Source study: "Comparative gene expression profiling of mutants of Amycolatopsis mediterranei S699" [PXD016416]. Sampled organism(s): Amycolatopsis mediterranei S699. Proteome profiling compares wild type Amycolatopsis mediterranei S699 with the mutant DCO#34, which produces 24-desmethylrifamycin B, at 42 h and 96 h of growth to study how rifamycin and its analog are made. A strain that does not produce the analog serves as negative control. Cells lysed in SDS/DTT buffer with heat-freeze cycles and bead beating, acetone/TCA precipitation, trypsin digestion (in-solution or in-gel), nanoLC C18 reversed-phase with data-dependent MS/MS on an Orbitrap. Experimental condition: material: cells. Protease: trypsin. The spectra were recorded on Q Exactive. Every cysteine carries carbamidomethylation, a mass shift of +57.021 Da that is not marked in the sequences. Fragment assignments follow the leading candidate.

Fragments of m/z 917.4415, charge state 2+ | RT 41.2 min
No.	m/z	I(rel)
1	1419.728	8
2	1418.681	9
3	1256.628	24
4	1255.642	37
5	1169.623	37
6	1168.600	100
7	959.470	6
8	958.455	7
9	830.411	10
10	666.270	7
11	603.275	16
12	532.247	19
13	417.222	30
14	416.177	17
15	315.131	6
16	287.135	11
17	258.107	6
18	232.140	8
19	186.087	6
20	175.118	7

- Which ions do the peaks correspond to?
  175.118: y1 +R; 232.140: y2 +G; 417.222: y4 +GQ; 532.247: y5 +D; 603.275: y6 +A; 830.411: y8 +NL; 958.455: y9 +Q; 1168.600: y11 +PL; 1255.642: y12 +S; 1418.681: y13 +Y; 287.135: b3 +TGQ; 416.177: b4 +E; 666.270: b6 +YS; 186.087: GQ internal; 258.107: QE internal; 315.131: GQE internal

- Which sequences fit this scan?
  #1 TGQEYSPLQNLADGQGR	confident

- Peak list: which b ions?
  b3, b4 and b6.